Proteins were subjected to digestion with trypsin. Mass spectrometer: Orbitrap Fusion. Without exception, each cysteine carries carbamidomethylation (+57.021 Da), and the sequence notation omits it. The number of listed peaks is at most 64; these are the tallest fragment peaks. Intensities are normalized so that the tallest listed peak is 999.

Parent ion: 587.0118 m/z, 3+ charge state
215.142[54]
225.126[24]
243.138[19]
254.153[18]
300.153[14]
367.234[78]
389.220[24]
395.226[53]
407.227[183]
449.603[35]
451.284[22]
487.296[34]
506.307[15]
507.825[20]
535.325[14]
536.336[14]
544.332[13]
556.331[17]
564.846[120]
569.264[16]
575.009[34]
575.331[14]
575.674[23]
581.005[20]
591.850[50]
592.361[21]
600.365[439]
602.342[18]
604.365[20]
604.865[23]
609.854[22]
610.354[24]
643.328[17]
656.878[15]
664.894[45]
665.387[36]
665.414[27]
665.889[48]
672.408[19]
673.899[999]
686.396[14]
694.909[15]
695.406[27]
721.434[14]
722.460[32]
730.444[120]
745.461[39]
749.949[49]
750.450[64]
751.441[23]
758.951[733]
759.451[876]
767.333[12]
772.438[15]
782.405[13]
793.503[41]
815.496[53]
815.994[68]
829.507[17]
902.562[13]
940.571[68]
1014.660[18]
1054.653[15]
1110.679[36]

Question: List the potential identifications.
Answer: {"ELGLFANIRPIKPYK": "near certain"}

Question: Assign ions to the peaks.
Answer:
mz,ion
215.142,a2
225.126,b2-H2O
243.138,b2
300.153,b3
389.220,y3-H2O
395.226,b4-H2O
407.227,y3
451.284,y7²⁺
487.296,y12³⁺
506.307,y13³⁺
507.825,y8²⁺
535.325,y4
556.331,y9-NH3²⁺
564.846,y9²⁺
581.005,p-H2O³⁺
591.850,y10-NH3²⁺
600.365,y10²⁺
665.387,y11-NH3²⁺
665.889,y11-NH3²⁺ 13C
673.899,y11²⁺
730.444,y12²⁺
745.461,y6
758.951,y13²⁺
759.451,y13²⁺ 13C
815.496,y14²⁺
815.994,y14²⁺ 13C